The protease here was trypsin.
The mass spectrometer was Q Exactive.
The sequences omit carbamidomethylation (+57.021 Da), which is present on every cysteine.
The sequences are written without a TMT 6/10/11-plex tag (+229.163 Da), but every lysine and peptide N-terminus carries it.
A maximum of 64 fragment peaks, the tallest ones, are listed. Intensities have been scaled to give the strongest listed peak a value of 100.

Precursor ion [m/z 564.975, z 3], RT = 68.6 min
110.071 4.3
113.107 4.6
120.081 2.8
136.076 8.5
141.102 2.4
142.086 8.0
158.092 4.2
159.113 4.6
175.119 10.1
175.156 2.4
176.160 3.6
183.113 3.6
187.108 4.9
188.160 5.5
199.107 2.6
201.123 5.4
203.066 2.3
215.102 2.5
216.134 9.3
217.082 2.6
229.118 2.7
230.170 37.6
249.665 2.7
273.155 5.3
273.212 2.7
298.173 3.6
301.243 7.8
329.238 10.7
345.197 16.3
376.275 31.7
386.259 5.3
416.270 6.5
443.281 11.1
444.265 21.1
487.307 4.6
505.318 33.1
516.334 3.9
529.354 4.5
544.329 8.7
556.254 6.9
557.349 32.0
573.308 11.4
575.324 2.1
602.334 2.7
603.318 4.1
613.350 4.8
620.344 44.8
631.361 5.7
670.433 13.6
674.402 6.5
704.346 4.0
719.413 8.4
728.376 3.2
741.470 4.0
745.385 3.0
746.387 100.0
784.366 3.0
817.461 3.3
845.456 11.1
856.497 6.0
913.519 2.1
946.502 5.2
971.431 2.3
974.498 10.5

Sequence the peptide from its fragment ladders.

At charge 3+, a precursor m/z of 564.975 gives a neutral mass of 1691.903 Da.

y ladder as read from the C-terminus, with water plus a proton (19.018) as the base:
y1 376.275: +357.257 = K(+229.16)
y2 505.318: +129.043 = E
y3 620.344: +115.026 = a gap consistent with D
y4 719.413: +99.069 = V
Step from the last y ion to MH+: 973.50 = a gap of unknown composition

b ladder, read from the N-terminal end, beginning with a proton (1.007):
b1 329.238: +328.231 = V with the terminal +229.16
b2 386.259: +57.021 = G
b3 443.281: +57.022 = G
b4 544.329: +101.048 = T
b5 631.361: +87.032 = S
b6 746.387: +115.026 = D
b7 845.456: +99.069 = V
b8 974.498: +129.042 = E

Together the steps give VGGTSDVEV{115.026}EK, with each open stretch written as its mass.

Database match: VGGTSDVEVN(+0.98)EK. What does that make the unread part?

N(+0.98) accounts for the 115.026 gap (calc. 115.027).
The peptide's calculated mass is 1691.898 Da.

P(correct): 99%
Identified fragments: 187.108 -> int(DV-CO), 201.123 -> int(VE-CO), 203.066 -> int(SD), 215.102 -> int(DV), 229.118 -> int(VE), 230.170 -> cleaved tag, 301.243 -> a1, 329.238 -> b1, 376.275 -> y1, 386.259 -> b2, 443.281 -> b3, 487.307 -> y2-H2O, 505.318 -> y2, 516.334 -> a4, 544.329 -> b4, 602.334 -> y3-H2O, 603.318 -> y3-NH3, 613.350 -> b5-H2O, 620.344 -> y3, 631.361 -> b5, 719.413 -> y4, 728.376 -> b6-H2O, 746.387 -> b6, 817.461 -> a7, 845.456 -> b7, 946.502 -> a8, 974.498 -> b8